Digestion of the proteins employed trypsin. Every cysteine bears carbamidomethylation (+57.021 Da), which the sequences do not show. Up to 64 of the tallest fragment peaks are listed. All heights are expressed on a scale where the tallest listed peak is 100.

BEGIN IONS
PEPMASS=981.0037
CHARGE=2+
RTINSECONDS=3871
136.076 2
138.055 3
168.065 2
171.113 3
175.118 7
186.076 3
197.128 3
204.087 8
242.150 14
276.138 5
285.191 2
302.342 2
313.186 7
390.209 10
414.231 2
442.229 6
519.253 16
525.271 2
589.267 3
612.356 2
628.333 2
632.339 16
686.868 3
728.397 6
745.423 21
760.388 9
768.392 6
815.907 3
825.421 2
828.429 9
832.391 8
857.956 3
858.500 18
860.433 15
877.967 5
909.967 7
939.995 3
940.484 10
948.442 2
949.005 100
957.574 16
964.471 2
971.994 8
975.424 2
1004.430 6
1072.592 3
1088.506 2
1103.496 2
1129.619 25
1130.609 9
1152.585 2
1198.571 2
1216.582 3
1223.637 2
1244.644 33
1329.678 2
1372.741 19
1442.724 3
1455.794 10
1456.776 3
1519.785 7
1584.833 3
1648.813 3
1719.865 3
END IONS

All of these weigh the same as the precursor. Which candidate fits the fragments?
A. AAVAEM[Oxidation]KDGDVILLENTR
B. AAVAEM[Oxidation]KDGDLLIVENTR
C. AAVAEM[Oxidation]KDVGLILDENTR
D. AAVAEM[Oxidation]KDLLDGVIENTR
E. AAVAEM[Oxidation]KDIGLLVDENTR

A: AAVAEM[Oxidation]KDGDVILLENTR. b and y ions with a match: 27 for A, 21 for B, 18 for C, 20 for D and 18 for E.

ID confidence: almost certain, 99%
Peaks accounted for: 171.113 int(AV); 175.118 y1+; 242.150 b3+; 276.138 int(M[Oxidation]K); 285.191 a4+; 313.186 b4+; 390.209 y3+; 414.231 a5+; 442.229 b5+; 519.253 y4+; 589.267 b6+; 632.339 y5+; 686.868 y12++; 728.397 y6-NH3+; 745.423 y6+; 760.388 y13++; 768.392 b8-CH4SO+; 815.907 y14-H2O++; 828.429 y15-CH4SO++; 832.391 b8+; 858.500 y7+; 860.433 y15++; 877.967 y16-CH4SO++; 909.967 y16++; 949.005 prec-CH4SO++; 957.574 y8+; 971.994 prec-H2O++; 1004.430 b10+; 1072.592 y9+; 1103.496 b11+; 1129.619 y10+; 1152.585 b12-CH4SO+; 1198.571 b12-H2O+; 1216.582 b12+; 1244.644 y11+; 1329.678 b13+; 1372.741 y12+; 1519.785 y13+; 1648.813 y14+; 1719.865 y15+